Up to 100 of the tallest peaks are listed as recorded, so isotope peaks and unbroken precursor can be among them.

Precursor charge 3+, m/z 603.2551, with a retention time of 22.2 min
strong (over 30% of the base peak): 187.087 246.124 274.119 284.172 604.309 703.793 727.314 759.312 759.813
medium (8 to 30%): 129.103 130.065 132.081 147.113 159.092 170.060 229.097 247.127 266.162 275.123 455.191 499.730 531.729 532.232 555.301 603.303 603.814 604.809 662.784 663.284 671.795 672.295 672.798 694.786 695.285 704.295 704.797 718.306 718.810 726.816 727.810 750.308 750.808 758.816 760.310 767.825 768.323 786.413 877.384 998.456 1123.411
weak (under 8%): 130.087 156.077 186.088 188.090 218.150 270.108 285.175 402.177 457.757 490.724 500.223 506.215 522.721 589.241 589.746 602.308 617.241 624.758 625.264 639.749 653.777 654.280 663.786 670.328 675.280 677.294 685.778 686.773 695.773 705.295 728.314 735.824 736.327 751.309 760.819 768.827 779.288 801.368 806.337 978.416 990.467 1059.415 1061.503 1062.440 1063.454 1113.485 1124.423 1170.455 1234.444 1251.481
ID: SWQGTADGGM[+15.9949]MDRDHK
Certainty: 0.95
Mods: oxidation on M10 | Precursor mass error: +1.2 ppm | Backbone bonds with an ion: 11 of 15 | Source protein: Scaffold attachment factor B1 (SAFB, Q15424) | Position in protein: 832-847 | Stretches of unproven order: S1-W2, G8-M10, R13-D14
Fragment annotation: 147.113: y1, 284.172: y2, 555.301: y4, 670.328: y5, 801.368: y6, 1062.440: y9, 531.729: y9^2, 589.241: y10^2, 624.758: y11^2, 675.280: y12^2, 703.793: y13^2, 767.825: y14^2, 274.119: b2, 402.177: b3, 129.103: y1-H2O, 130.087: y1-NH3, 266.162: y2-H2O, 499.730: y9-CH4SO^2, 522.721: y9-H2O^2, 671.795: y13-CH4SO^2, 694.786: y13-H2O^2, 735.824: y14-CH4SO^2, 758.816: y14-H2O^2, 759.312: y14-NH3^2, 246.124: a2, 186.088: int(QG), 159.092: immonium W, 247.127: a2+i, 275.123: b2+i, 285.175: y2+i, 532.232: y9^2+i, 589.746: y10^2+i, 625.264: y11^2+i, 672.295: y13-CH4SO^2+i, 672.798: y13-CH4SO^2+2i, 695.285: y13-H2O^2+i, 704.295: y13^2+i, 704.797: y13^2+2i, 705.295: y13^2+3i, 736.327: y14-CH4SO^2+i, 759.813: y14-NH3^2+i, 760.310: y14-NH3^2+2i, 768.323: y14^2+i, 768.827: y14^2+2i

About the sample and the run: Derived from Homo sapiens. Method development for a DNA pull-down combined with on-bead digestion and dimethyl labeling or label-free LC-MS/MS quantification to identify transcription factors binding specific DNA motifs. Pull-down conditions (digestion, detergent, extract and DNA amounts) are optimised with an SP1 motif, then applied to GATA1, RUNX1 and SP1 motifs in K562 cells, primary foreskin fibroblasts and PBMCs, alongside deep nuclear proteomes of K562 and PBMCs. The protease here was trypsin. Fragmented using HCD.